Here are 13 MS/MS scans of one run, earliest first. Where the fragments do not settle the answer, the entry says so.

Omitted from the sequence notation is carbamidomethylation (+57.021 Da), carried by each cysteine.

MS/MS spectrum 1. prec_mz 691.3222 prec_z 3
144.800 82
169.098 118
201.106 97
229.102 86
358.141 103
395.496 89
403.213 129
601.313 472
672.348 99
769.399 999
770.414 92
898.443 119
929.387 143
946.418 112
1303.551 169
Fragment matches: {"169.10": "internal PA", "201.11": "internal PM-CO", "229.10": "internal PM", "358.14": "internal PME", "403.21": "y3", "601.31": "y5", "672.35": "y6", "769.40": "y7", "898.44": "y8", "929.39": "b8-NH3", "946.42": "b8", "1303.55": "b11"}
Peptide: QEQTRSESPMEPAPTPMR [0.90]
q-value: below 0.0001
Precursor neutral mass: 2070.945 Da

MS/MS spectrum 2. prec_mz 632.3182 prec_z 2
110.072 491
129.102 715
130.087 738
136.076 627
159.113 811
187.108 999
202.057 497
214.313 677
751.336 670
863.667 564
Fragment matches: {"159.11": "a2", "187.11": "b2", "751.34": "y6"}
Peptide: SVLNVQEM(ox)TAR [0.60]
Precursor neutral mass: 1262.622 Da

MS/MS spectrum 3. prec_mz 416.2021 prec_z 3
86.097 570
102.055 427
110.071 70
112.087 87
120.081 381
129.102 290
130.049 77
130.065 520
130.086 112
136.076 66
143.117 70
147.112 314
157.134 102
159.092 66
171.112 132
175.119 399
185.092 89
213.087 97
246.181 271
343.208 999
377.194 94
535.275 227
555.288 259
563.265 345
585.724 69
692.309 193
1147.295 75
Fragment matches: {"102.06": "imm E", "112.09": "imm R-NH3", "136.08": "imm Y", "159.09": "imm W", "175.12": "y1", "343.21": "y3", "377.19": "b3", "535.28": "a4", "555.29": "y5", "563.27": "b4", "692.31": "b5"}
Peptide: RYGWEPDPAR [0.99]
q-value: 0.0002
Precursor neutral mass: 1245.584 Da

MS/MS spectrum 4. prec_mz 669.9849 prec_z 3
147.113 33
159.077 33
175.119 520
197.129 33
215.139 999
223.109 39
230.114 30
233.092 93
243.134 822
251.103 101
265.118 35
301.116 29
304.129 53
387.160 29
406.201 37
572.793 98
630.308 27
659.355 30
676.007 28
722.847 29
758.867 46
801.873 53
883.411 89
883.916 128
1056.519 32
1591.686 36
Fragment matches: {"159.08": "internal SA", "175.12": "y1", "215.14": "a2", "223.11": "internal YS-CO", "230.11": "internal SAA", "233.09": "internal YS-H2O", "243.13": "b2", "251.10": "internal YS", "301.12": "internal AND", "387.16": "y3-NH3", "406.20": "b3", "572.79": "y10^2", "630.31": "y11^2", "659.36": "y5", "722.85": "y13^2", "801.87": "y15^2", "883.41": "y16^2", "883.92": "y16^2 iso1", "1056.52": "y9-NH3"}
Peptide: LEYSAANDAGEVEVRNDR [0.90]
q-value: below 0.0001
Precursor neutral mass: 2006.933 Da

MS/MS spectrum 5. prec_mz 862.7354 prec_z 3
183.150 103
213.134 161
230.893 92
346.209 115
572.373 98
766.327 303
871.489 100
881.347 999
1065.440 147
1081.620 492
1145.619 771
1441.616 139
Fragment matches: {"346.21": "y3", "572.37": "y5", "766.33": "b7", "871.49": "y8-CH4SO", "881.35": "b8", "1065.44": "b10", "1081.62": "y10-CH4SO", "1145.62": "y10"}
Peptide: RGHNEGDDPSM(ox)TQPLM(ox)TDLIQAK [0.90]
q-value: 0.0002
Precursor neutral mass: 2585.184 Da

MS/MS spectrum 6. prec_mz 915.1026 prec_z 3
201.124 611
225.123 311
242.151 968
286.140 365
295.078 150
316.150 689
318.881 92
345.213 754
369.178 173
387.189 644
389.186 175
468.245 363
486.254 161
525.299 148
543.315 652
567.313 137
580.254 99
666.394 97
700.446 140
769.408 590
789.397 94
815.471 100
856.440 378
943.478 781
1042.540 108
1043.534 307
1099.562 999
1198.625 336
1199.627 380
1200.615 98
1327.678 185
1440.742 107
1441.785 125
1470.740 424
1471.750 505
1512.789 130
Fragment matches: {"225.12": "b2-NH3", "242.15": "b2", "286.14": "internal EVG", "295.08": "internal M(ox)M(ox)", "345.21": "y3", "389.19": "b3", "525.30": "y5-H2O", "543.32": "y5", "769.41": "y7", "856.44": "y8", "943.48": "y9", "1042.54": "y10", "1099.56": "y11", "1198.63": "y12", "1199.63": "y12 iso1", "1327.68": "y13", "1440.74": "y14"}
Peptide: IQM(ox)M(ox)STGANHEALEVGVSSPEPTPTK [0.90]
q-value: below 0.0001
Protein: Elongation factor 4 (lepA, A0AAJ5VDQ4)
Protein positions: 237-262
Precursor neutral mass: 2742.286 Da

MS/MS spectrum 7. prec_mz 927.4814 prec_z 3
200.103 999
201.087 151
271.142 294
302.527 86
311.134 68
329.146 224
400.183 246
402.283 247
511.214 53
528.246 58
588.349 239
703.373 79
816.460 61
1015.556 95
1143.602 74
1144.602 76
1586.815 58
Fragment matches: {"200.10": "b2", "201.09": "internal AE", "271.14": "b3", "311.13": "internal QAE-H2O", "329.15": "internal QAE", "400.18": "b4", "402.28": "y3", "511.21": "b5-NH3", "528.25": "b5", "588.35": "y5", "703.37": "y6", "816.46": "y7", "1015.56": "y9", "1143.60": "y10", "1144.60": "y10 iso1"}
Peptide: AQAEQAVLQQQAENKQAQLDADVKR [0.90]
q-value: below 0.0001
Precursor neutral mass: 2779.422 Da

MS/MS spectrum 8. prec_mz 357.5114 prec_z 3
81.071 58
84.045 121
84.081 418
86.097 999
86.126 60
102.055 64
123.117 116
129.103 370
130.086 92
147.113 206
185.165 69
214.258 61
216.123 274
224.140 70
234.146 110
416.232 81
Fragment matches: {"84.05": "imm E-H2O", "84.08": "imm K-NH3", "86.10": "imm L/I", "102.06": "imm E", "129.10": "y1-H2O", "130.09": "y1-NH3", "147.11": "y1"}
Peptide: TQM(ox)FETGIK [0.60]
Precursor neutral mass: 1069.512 Da

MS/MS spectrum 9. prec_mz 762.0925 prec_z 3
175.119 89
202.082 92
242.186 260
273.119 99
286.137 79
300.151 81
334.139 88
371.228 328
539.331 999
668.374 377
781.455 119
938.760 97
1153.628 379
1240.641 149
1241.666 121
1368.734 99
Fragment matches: {"175.12": "y1", "242.19": "b2", "334.14": "internal GEF", "371.23": "b3", "539.33": "y5", "668.37": "y6", "781.46": "y7", "1153.63": "y11", "1240.64": "y12", "1368.73": "y13"}
Peptide: LKELGEFVKSPSSTIEPPVAR [0.90]
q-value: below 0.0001
Precursor neutral mass: 2283.256 Da

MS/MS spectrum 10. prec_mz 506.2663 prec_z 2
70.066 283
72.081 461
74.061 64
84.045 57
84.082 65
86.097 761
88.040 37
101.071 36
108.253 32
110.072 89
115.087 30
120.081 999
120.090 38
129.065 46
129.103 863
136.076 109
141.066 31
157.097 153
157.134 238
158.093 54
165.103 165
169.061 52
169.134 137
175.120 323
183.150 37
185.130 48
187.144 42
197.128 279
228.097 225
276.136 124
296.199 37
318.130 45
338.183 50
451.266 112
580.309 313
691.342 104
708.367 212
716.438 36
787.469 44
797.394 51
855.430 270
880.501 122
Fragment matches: {"72.08": "imm V", "84.05": "imm E-H2O", "86.10": "imm L/I", "101.07": "imm Q", "120.08": "imm F", "129.10": "a2", "136.08": "imm Y", "157.10": "b2", "158.09": "y1-NH3", "175.12": "y1", "276.14": "internal FQ", "338.18": "y2", "451.27": "y3", "580.31": "y4", "691.34": "y5-NH3", "708.37": "y5", "855.43": "y6"}
Peptide: GVFQELYR [0.99]
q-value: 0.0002
Protein: PucR family transcriptional regulator (F6W70_04610, A0AAD4A0P2)
Protein positions: 203-210
Precursor neutral mass: 1010.518 Da

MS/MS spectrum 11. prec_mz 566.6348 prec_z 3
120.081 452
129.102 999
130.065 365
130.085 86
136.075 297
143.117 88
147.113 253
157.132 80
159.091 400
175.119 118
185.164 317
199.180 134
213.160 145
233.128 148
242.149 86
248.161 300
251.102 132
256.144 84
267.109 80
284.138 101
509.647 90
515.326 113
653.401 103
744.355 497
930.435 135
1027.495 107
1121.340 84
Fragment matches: {"120.08": "imm F", "129.10": "y1-H2O", "130.09": "y1-NH3", "147.11": "y1", "159.09": "imm W", "242.15": "internal LQ", "248.16": "y2", "256.14": "internal PW-CO", "284.14": "internal PW", "653.40": "b6-H2O", "744.36": "y6", "930.44": "y7", "1027.50": "y8"}
Peptide: IKLQTSPWSDFFTK [0.90]
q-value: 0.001
Precursor neutral mass: 1696.883 Da

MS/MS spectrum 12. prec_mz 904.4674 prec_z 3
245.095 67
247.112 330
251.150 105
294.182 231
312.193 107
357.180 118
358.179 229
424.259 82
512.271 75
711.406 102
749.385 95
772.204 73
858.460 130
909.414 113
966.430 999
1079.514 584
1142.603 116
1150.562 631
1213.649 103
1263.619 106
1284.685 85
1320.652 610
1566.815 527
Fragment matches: {"247.11": "b2", "294.18": "internal PLT-H2O", "312.19": "internal PLT", "358.18": "internal M(ox)PL", "512.27": "y4-H2O", "858.46": "y7", "1142.60": "y10", "1213.65": "y11", "1284.69": "y12", "1566.82": "y15"}
Peptide: VM(ox)PLTVPM(ox)LMPNAAAGNLSLQFHAR [0.45] / VM(ox)PLTVPMLM(ox)PNAAAGNLSLQFHAR [0.40]
The site of the modification is ambiguous.
Precursor neutral mass: 2710.380 Da

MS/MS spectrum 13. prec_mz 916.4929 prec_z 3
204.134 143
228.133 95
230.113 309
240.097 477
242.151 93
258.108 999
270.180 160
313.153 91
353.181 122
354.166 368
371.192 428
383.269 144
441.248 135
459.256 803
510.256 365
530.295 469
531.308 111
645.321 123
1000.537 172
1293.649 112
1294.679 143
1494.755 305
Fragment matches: {"204.13": "y2", "230.11": "a2", "240.10": "b2-H2O", "258.11": "b2", "270.18": "internal IVG", "313.15": "internal PGTG", "353.18": "b3-H2O", "354.17": "b3-NH3", "371.19": "b3", "383.27": "internal IVGL", "441.25": "y5-H2O", "459.26": "y5", "510.26": "b5-NH3", "530.30": "y6", "645.32": "y7", "1000.54": "y10"}
Peptide: QEIVGLVLASMLAEGHVLLEDAPGTGK [0.90]
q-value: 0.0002
Precursor neutral mass: 2746.457 Da

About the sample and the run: The biological source of the sample is Microbacterium sp. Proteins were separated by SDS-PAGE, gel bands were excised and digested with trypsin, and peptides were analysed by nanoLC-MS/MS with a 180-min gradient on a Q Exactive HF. Sample conditions: strain: HG3. Protein cleavage by trypsin. Note that the instrument was Q Exactive HF.